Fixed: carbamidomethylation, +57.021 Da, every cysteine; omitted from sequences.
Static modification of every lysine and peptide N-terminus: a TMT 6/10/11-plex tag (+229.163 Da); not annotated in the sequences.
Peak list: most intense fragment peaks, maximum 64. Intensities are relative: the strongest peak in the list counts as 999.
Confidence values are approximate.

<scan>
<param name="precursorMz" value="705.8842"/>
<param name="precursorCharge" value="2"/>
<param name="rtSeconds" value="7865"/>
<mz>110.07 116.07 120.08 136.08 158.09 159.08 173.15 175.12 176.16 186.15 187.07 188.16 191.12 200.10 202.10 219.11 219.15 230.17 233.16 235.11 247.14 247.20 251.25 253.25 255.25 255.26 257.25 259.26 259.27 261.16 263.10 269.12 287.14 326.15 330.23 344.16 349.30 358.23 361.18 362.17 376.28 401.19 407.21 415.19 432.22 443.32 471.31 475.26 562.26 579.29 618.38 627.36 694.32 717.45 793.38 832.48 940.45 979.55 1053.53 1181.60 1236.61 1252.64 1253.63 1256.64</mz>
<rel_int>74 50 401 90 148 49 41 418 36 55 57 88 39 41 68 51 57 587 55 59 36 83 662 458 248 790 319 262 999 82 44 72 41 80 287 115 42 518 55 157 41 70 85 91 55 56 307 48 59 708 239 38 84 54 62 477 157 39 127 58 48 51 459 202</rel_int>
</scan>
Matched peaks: 175.12 is y1, 361.18 is y3, 432.22 is y4, 579.29 is y5, 694.32 is y6, 793.38 is y7, 940.45 is y8, 1053.53 is y9, 358.23 is b1, 471.31 is b2, 618.38 is b3, 717.45 is b4, 832.48 is b5, 979.55 is b6, 158.09 is y1-NH3, 287.14 is y2-NH3, 344.16 is y3-NH3, 415.19 is y4-NH3, 562.26 is y5-NH3, 330.23 is a1, 443.32 is a2, 362.17 is int. FVD, 475.26 is int. IFVD, 120.08 is immonium F, 230.17 is whole tag
Sequence: QIFVDFAGER - high
Mods: only the fixed ones; Molecular formula: C62[13C]4H100N15[15N]O18; Calculated mass: 1409.7506 Da; Intensity explained: 46%; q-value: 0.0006

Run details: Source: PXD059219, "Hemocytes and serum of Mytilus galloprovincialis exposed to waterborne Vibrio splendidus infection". Organism: Mytilus galloprovincialis. Conditions of this sample: run type: fraction series; material: hemocytes; tmt mix: 5 control and 5 Vibrio splendidus infected pools; fraction: high pH fraction 5. Proteolysis: trypsin. Instrument of acquisition: LTQ Orbitrap Elite.